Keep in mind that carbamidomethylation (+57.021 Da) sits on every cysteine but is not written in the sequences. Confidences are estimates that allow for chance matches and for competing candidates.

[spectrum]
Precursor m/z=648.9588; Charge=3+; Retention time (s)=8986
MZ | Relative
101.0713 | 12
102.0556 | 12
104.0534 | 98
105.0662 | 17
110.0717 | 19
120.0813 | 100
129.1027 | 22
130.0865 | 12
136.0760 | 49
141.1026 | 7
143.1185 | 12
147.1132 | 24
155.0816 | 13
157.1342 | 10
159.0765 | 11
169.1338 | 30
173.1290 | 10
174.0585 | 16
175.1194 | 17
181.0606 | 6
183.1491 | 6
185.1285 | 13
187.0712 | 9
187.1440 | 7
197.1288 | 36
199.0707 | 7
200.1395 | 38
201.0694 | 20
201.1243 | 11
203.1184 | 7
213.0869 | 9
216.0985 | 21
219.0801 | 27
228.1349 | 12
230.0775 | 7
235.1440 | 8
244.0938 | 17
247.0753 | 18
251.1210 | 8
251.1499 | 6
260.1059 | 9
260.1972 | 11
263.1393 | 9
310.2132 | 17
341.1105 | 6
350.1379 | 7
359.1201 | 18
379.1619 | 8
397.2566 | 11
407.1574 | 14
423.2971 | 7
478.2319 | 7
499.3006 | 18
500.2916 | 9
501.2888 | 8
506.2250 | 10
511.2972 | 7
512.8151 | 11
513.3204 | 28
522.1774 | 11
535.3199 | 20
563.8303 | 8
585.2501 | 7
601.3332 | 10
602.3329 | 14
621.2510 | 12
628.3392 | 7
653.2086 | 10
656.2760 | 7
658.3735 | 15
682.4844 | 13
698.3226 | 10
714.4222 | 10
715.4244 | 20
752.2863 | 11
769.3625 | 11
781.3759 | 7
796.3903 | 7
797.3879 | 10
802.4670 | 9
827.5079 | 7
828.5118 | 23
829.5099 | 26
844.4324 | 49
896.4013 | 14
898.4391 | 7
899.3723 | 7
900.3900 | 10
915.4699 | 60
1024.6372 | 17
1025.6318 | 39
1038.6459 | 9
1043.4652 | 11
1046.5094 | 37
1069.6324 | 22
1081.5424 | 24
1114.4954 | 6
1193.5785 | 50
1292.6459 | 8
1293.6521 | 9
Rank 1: MDGGEYVFMAGEFNHLK
Posterior probability: 99%
Chemical formula: C87H125N21O26S2 | Explained intensity: 44% | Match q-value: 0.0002 | Protein: 2,4-dienoyl-CoA reductase [(3E)-enoyl-CoA-producing], mitochondrial (DECR1, A0A8V0YG03) | Residues: 327-343 | Observed mass: 1943.855 Da
Ions assigned: 147.1132: y1; 260.1972: y2; 397.2566: y3; 511.2972: y4; 658.3735: y5; 844.4324: y7; 915.4699: y8; 1046.5094: y9; 1193.5785: y10; 1292.6459: y11; 247.0753: b2; 752.2863: b7; 129.1027: y1-H2O; 130.0865: y1-NH3; 898.4391: y8-NH3; 219.0801: a2; 230.0775: int DGG; 244.0938: int GGE; 260.1059: int MAG; 350.1379: int GEY; 359.1201: int DGGE; 407.1574: int GGEY; 102.0556: immonium E; 104.0534: immonium M; 110.0717: immonium H; 120.0813: immonium F; 136.0760: immonium Y; 1293.6521: y11 13C

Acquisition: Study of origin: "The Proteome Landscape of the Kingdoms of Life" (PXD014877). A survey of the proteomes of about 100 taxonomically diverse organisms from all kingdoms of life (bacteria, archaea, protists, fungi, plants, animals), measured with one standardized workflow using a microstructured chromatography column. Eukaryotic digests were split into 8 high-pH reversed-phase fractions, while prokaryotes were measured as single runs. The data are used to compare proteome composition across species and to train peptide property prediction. The sample: organism: Gallus gallus; fraction: high-pH fraction 7. Digested with trypsin. Instrument: Q Exactive, HCD.